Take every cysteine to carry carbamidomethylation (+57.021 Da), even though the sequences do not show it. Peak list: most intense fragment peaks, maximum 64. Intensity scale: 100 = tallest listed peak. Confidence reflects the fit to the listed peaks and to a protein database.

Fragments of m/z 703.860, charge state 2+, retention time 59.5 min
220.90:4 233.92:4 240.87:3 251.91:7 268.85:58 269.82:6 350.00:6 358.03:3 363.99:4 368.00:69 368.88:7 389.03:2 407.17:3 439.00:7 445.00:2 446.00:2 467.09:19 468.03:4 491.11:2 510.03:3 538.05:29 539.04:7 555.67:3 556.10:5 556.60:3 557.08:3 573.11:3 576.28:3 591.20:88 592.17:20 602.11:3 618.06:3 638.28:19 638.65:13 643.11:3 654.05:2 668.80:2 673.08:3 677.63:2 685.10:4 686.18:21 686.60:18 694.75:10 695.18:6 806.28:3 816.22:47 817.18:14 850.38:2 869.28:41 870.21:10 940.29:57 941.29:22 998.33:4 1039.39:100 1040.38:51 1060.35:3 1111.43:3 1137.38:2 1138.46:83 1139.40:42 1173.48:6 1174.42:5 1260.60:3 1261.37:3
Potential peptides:
1. MHVVAYDPFLSK [0.99]
Theoretical neutral mass: 1405.7064 Da
Explained intensity: 84%
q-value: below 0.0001
Precursor neutral mass: 1405.705 Da
Peak annotations:
233.92: y(2)
240.87: a(2)
268.85: b(2)
350.00: b(3)-H2O
368.00: b(3)
368.88: b(3) 13C
467.09: b(4)
468.03: b(4) 13C
538.05: b(5)
539.04: b(5) 13C
573.11: y(5)-H2O
591.20: y(5)
592.17: y(5) 13C
638.28: y(11) 2+
694.75: parent-H2O 2+
816.22: b(7)
817.18: b(7) 13C
869.28: y(7)
870.21: y(7) 13C
940.29: y(8)
941.29: y(8) 13C
1039.39: y(9)
1040.38: y(9) 13C
1060.35: b(9)
1138.46: y(10)
1139.40: y(10) 13C
1173.48: b(10)
1174.42: b(10) 13C
1260.60: b(11)

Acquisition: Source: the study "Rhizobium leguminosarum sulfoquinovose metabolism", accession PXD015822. Organism(s): Rhizobium cf. leguminosarum. Experimental condition: material: whole cell lysate; treatment: sulfoquinovose. Proteolysis was carried out with trypsin. The peptide ions were fragmented by CID; the mass spectrometer was LTQ Orbitrap Elite. Fragment masses are of low resolution, good to about 0.5 m/z.